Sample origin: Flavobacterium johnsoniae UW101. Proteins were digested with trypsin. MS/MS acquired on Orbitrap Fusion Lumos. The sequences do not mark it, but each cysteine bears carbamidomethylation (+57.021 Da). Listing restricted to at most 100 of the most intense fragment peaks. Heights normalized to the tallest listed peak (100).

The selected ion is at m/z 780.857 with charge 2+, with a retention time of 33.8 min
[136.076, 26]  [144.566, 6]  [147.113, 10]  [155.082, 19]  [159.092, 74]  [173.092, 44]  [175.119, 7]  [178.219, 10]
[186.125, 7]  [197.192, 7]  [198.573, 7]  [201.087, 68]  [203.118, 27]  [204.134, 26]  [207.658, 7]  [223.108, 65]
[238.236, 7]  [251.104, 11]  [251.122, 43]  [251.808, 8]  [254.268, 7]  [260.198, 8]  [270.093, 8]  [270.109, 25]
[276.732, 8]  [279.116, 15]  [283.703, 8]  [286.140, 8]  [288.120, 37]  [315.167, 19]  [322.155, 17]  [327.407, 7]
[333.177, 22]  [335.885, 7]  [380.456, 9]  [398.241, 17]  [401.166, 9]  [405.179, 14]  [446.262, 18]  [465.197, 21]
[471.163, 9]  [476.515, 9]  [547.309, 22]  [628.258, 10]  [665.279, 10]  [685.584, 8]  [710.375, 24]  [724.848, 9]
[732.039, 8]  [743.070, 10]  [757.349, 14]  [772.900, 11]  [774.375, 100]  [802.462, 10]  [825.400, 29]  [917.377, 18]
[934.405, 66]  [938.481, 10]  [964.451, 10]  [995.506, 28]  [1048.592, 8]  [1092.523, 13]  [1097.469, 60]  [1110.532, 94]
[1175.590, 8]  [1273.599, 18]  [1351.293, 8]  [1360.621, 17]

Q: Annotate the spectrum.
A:
y1	147.113
y2	204.134
y3	333.177
y4	446.262
y5	547.309
y6	710.375
y7	825.400
y8	938.481
y9	995.506
y10	1110.532
y11	1273.599
y12	1360.621
b2	201.087
b3	288.120
y2-H2O	186.125
y3-H2O	315.167
y10-H2O	1092.523
b3-H2O	270.109
a2	173.092
int(N(deam)GL)	286.140
int(N(deam)GLD)	401.166
imm(Y)	136.076

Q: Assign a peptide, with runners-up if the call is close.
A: AESYN(deam)GLDYTLEGK
Estimated probability: 99%
Alternative assignments: none

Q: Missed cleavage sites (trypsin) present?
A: Count: 0.

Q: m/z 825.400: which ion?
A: It is y7 at m/z 825.400: the last 7 residues (DYTLEGK), charge 1+.

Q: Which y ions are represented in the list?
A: y1, y2, y3, y4, y5, y6, y7, y8, y9, y10, y11 and y12.

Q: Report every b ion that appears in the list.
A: b2 and b3.